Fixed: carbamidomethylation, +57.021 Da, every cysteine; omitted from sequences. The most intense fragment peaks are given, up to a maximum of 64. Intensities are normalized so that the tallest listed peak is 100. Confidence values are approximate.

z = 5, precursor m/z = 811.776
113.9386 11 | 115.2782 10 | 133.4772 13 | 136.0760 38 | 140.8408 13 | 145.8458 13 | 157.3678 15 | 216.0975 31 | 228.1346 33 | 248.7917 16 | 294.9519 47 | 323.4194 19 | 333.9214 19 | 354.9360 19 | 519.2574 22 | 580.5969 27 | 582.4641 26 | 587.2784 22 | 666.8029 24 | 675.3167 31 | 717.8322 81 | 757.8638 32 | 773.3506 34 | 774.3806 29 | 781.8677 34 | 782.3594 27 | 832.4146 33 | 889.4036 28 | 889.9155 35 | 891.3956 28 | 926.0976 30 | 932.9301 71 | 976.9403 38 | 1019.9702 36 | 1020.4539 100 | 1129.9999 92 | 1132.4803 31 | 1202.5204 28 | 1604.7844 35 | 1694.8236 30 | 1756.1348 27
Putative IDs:
1) LNYQSSVQGSSQSQSTLGYSSSSQQSSQYHPSHQAHR with an M+1 precursor: 90%
Modified residues: none
Formula: C167H253N55O64
Calculated monoisotopic mass: 4052.8233 Da
Explained intensity: 45%
Cleavages seen: 9 of 36
Protein match: Cyclin-dependent kinase 19 (CDK19, Q9BWU1)
Residues the ladder does not order: L1-N2, Y3-Q4, S5-L17, G18-Y19, S23-Q24, S26-H30, P31-R37
Fragment assignments: {"imm Y": 136.0760, "internal QS": 216.0975, "b2": 228.1346, "b4": 519.2574, "b6-H2O": 675.3167, "y12^2+": 717.8322, "y13-NH3^2+": 773.3506, "b7-H2O": 774.3806, "y13^2+": 781.8677, "y7": 832.4146, "y15^2+": 889.4036, "y16^2+": 932.9301, "y18^2+": 1019.9702, "y20^2+": 1129.9999}

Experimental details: The origin of the sample is Homo sapiens. The digesting enzyme was trypsin. The method of fragmentation was HCD.